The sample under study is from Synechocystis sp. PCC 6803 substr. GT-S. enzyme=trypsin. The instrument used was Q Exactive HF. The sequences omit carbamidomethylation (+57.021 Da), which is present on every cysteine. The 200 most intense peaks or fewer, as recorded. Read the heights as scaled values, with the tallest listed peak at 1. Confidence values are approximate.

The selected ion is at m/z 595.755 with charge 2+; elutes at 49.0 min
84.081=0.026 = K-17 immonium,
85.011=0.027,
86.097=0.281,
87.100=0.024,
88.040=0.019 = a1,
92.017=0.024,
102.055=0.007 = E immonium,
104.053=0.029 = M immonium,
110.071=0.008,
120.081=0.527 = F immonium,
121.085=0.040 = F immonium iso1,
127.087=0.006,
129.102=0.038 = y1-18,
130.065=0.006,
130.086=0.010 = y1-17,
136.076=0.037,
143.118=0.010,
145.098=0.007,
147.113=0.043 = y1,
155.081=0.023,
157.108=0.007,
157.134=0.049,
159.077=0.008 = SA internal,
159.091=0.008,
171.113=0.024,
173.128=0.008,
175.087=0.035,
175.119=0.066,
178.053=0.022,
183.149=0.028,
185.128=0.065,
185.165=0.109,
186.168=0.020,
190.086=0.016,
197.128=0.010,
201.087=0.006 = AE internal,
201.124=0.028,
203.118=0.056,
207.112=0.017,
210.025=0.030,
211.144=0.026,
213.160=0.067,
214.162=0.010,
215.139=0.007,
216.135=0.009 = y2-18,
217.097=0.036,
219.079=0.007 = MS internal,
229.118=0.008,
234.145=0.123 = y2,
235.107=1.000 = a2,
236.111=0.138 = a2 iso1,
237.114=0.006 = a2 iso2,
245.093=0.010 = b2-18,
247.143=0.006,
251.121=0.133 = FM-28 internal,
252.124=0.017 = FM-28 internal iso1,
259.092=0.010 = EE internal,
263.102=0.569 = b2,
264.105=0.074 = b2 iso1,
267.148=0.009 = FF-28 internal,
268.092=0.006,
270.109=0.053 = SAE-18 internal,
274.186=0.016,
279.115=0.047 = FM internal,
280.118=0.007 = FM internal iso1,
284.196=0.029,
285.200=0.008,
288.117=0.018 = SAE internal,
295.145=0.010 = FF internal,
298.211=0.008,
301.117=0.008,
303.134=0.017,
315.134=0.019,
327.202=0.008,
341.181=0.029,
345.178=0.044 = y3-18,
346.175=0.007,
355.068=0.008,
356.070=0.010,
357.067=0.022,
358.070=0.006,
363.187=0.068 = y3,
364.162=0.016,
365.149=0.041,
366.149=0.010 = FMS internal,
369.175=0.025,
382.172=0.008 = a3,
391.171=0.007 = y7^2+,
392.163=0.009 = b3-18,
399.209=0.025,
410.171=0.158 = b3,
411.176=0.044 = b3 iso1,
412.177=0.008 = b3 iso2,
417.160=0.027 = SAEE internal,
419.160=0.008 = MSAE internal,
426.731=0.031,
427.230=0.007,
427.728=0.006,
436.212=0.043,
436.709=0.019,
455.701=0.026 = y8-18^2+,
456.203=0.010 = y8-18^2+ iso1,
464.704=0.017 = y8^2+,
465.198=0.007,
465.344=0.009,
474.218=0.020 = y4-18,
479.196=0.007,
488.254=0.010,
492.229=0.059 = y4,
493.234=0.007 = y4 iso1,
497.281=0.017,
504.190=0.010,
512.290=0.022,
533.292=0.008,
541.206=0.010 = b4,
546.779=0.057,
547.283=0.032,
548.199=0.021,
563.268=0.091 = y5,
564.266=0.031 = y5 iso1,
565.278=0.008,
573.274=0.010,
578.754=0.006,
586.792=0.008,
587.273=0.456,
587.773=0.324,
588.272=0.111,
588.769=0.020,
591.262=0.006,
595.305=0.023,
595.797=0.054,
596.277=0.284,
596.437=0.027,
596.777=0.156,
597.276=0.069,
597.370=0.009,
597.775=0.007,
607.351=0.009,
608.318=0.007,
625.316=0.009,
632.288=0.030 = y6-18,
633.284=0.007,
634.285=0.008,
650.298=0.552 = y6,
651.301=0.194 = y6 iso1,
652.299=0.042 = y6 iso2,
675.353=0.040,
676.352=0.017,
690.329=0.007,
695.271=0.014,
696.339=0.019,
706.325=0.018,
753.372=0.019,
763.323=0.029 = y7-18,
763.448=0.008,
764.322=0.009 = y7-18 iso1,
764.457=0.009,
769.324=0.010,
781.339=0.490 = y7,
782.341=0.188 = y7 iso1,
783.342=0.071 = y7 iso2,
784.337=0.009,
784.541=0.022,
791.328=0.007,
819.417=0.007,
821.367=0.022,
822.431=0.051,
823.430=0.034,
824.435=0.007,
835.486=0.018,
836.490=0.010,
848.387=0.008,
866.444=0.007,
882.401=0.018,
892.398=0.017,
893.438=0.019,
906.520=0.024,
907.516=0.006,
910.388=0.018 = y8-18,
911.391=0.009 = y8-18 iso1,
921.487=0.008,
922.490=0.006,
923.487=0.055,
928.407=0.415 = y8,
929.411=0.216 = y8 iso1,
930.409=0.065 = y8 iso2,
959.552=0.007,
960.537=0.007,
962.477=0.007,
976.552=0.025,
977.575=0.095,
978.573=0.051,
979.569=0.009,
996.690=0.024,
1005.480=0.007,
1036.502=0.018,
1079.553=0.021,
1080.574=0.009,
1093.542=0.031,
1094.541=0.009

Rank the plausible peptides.
DFFMSAEESK
Confidence: high, 99%
Alternative assignments: none in contention